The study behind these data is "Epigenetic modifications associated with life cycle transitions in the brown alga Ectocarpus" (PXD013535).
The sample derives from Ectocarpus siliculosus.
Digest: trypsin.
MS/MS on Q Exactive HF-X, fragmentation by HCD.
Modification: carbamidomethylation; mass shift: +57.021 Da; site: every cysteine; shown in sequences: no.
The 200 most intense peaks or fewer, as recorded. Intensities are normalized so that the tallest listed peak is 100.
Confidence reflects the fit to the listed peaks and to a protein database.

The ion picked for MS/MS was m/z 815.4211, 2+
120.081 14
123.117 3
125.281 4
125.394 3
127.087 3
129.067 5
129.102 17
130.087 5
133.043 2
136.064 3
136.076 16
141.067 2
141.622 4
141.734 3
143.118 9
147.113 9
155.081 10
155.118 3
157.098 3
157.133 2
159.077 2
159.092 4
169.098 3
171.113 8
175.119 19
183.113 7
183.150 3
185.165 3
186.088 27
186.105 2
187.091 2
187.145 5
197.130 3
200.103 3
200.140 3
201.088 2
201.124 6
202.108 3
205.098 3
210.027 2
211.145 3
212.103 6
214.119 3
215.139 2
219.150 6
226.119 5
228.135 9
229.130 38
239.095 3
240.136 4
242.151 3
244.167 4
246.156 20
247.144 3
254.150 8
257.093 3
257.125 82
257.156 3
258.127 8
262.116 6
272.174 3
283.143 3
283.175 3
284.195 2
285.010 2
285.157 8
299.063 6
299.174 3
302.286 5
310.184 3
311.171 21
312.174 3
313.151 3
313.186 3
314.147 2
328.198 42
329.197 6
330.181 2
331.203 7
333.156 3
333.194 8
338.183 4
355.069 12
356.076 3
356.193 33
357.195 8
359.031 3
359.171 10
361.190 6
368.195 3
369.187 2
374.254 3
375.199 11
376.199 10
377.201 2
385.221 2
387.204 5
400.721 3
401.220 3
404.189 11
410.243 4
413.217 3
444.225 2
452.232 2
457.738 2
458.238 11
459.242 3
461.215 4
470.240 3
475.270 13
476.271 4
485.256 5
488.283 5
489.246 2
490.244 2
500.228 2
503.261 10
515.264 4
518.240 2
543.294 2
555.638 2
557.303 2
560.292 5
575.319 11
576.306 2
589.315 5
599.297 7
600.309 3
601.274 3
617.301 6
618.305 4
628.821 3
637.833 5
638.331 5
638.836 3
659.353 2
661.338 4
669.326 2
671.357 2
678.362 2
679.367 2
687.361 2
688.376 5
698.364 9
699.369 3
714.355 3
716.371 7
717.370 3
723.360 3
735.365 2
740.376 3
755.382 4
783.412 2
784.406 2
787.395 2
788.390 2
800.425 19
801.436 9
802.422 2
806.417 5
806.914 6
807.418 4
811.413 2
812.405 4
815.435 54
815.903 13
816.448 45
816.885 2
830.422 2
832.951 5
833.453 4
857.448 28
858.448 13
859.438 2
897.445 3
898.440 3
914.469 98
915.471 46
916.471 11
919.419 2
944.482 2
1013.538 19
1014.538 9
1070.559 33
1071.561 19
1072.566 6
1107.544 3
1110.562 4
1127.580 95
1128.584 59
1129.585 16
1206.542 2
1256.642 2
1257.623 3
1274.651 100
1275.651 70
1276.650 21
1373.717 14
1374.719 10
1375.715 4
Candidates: {"GAGAVFGGVGGPQSLEAR": 0.99}
Modifications: none; Calculated monoisotopic mass: 1628.8271 Da; Error: +0.4 ppm; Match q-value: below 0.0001; Order taken from the database: G1-A2, P12-Q13
Interpreted peaks:
Imm-F 120.081
GP-CO internal 127.087
b2 129.067
GV-CO internal 129.102
AV-CO internal 143.118
GP internal 155.081
GV internal 157.098
AV internal 171.113
y1 175.119
SL-H2O internal 183.113
b3 186.088
b3 M+1 187.091
AGA internal 200.103
EA internal 201.088
SL internal 201.124
FG internal 205.098
GGP internal 212.103
GGV internal 214.119
VF-CO internal 219.150
PQ internal 226.119
GAV internal 228.135
y2-NH3 229.130
y2 246.156
VF internal 247.144
b4 257.125
b4 M+1 258.127
GPQ internal 283.143
AGAV internal 299.174
VGGP internal 311.171
VGGP internal M+1 312.174
PQS internal 313.151
a5 328.198
b5-H2O 338.183
b5 356.193
b5 M+1 357.195
VFGG internal 361.190
y3 375.199
y9++ 457.738
a6 475.270
a6 M+1 476.271
b6-H2O 485.256
y4 488.283
b6 503.261
y5-H2O 557.303
y5 575.319
b8-H2O 599.297
b8 617.301
b8 M+1 618.305
y13-H2O++ 628.821
y13++ 637.833
y13++ M+1 638.331
y13++ M+2 638.836
y14-H2O++ 678.362
y14++ 687.361
a9 688.376
b9-H2O 698.364
b9-H2O M+1 699.369
b9 716.371
b9 M+1 717.370
b10-H2O 755.382
y7 800.425
y7 M+1 801.436
a11 802.422
prec-H2O++ 806.417
prec-NH3++ 806.914
prec-NH3++ M+1 807.418
b11-H2O 812.405
b11 830.422
y8 857.448
y8 M+1 858.448
y9-NH3 897.445
y9 914.469
y9 M+1 915.471
y9 M+2 916.471
y10 1013.538
y10 M+1 1014.538
y11 1070.559
y11 M+1 1071.561
y11 M+2 1072.566
y12-NH3 1110.562
y12 1127.580
y12 M+1 1128.584
y12 M+2 1129.585
y13-H2O 1256.642
y13-NH3 1257.623
y13 1274.651
y13 M+1 1275.651
y13 M+2 1276.650
y14 1373.717
y14 M+1 1374.719
y14 M+2 1375.715